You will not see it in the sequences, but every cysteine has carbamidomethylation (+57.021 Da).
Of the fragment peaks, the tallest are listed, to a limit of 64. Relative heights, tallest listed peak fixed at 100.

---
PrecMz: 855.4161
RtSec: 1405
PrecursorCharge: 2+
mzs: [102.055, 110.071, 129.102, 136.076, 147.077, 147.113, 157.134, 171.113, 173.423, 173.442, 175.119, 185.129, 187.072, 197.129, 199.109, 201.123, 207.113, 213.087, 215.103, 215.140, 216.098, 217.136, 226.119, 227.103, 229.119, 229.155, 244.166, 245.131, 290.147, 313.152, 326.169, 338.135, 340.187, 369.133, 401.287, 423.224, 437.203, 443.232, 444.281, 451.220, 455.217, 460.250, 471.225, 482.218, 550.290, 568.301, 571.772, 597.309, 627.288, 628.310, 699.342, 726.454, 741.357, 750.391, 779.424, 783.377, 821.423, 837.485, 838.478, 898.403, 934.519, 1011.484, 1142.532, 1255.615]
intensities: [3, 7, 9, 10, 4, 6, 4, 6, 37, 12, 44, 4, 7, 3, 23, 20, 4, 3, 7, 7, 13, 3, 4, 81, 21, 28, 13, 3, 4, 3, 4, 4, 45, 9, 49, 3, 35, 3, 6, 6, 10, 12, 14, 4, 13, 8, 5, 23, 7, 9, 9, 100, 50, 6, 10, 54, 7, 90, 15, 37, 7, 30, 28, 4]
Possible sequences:
- VEPEIMLDGEHGIDR (0.99)
Chemical formula: C72H116N20O26S
Calculated monoisotopic mass: 1708.8090 Da
Error: +5.0 ppm
Bond coverage: 11 of 14
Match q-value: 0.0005
Measured neutral mass: 1708.818 Da
Peptide ends: one end was not made by the enzyme
Stretches of unproven order: V1-E2, G9-E10, G12-I13
Labelled peaks: 102.06 (imm E), 110.07 (imm H), 175.12 (y1), 201.12 (a2), 229.12 (b2), 290.15 (y2), 326.17 (b3), 340.19 (PEI internal), 437.20 (b4-H2O), 443.23 (y4-NH3), 455.22 (b4), 460.25 (y4), 471.23 (PEIM internal), 550.29 (b5-H2O), 568.30 (b5), 571.77 (y10++), 597.31 (y5), 628.31 (y11++), 699.34 (b6), 741.36 (y13++), 783.38 (y7), 898.40 (y8), 1011.48 (y9), 1142.53 (y10), 1255.62 (y11)

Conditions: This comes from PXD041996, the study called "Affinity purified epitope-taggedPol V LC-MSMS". The sample was obtained from Arabidopsis thaliana. The sample: strain: T87 cell line; material: cultured cells; genotype: stably expressing 3xFLAG-10xHis-NRPE1 and GFP; extract: anti-FLAG affinity purified Pol V complex; medium: JPL3 medium. Enzyme used for proteolysis: trypsin. Spectra were recorded on Q Exactive using HCD fragmentation.